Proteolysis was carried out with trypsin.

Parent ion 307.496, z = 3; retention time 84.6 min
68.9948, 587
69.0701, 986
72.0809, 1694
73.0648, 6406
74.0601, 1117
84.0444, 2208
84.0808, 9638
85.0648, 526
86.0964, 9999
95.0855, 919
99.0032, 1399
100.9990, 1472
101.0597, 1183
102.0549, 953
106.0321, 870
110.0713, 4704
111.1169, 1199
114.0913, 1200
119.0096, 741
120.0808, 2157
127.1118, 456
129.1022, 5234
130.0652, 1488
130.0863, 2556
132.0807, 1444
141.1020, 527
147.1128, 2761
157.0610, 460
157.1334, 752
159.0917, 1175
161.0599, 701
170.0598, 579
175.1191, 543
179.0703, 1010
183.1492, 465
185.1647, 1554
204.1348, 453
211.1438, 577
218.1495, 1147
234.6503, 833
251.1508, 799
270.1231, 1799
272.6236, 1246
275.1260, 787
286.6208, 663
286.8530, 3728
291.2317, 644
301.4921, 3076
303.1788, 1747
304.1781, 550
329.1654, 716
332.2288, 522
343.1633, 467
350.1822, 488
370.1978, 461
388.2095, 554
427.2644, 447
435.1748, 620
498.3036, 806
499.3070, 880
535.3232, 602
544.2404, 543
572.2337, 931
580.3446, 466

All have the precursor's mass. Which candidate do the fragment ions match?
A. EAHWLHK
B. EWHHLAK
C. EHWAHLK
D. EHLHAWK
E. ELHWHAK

EWHHLAK, listed as B. Totals of matched b and y ions: 2 for A, 5 for B, 3 for C, 2 for D and 3 for E.

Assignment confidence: good
Matched peaks: 86.0964 L/I immonium, 84.0808 K-NH3 immonium, 129.1022 y1-H2O, 110.0713 H immonium, 301.4921 p-H2O+++, 147.1128 y1, 130.0863 y1-NH3, 84.0444 E-H2O immonium, 303.1788 y5++, 159.0917 W immonium, 218.1495 y2, 74.0601 y1++, 102.0549 a1, 572.2337 b4-H2O, 234.6503 y4++, 286.6208 b4-H2O++, 435.1748 b3-H2O, 388.2095 internal-HHL, 343.1633 b5-H2O++